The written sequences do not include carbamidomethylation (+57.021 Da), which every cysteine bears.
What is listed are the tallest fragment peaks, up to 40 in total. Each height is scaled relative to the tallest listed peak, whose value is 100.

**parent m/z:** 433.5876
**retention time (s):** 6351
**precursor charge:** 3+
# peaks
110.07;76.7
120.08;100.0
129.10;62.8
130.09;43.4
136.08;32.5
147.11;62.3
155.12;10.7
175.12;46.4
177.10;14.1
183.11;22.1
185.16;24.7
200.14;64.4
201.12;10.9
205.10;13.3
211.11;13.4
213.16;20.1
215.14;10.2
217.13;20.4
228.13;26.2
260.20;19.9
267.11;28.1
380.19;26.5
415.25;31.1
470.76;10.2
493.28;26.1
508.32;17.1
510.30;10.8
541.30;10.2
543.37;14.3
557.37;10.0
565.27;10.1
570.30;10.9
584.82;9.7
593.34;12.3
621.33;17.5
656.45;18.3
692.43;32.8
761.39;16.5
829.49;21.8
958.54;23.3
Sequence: INIEHALTFLK, probability 0.99
Elemental formula: C61H99N15O16 | Intensity explained: 64% | Bond coverage: 7 of 10 | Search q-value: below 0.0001 | Species: Mus musculus | Precursor neutral mass: 1297.741 Da | Stretches of unproven order: A6-F9
Interpreted peaks: 110.07 [immonium H]; 120.08 [immonium F]; 129.10 [y1-H2O]; 130.09 [y1-NH3]; 147.11 [y1]; 200.14 [a2]; 211.11 [b2-NH3]; 215.14 [LT internal]; 228.13 [b2]; 260.20 [y2]; 267.11 [EH internal]; 380.19 [IEH internal]; 415.25 [y7²⁺]; 470.76 [y8-H2O²⁺]; 584.82 [y10-NH3²⁺]; 593.34 [y10²⁺]; 692.43 [y6]; 829.49 [y7]; 958.54 [y8]

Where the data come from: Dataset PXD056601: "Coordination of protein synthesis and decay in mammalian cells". The sample material stems from Mus musculus. Proteolytic enzyme: trypsin. Fragmentation was carried out by HCD, with Orbitrap Exploris 480 as the instrument.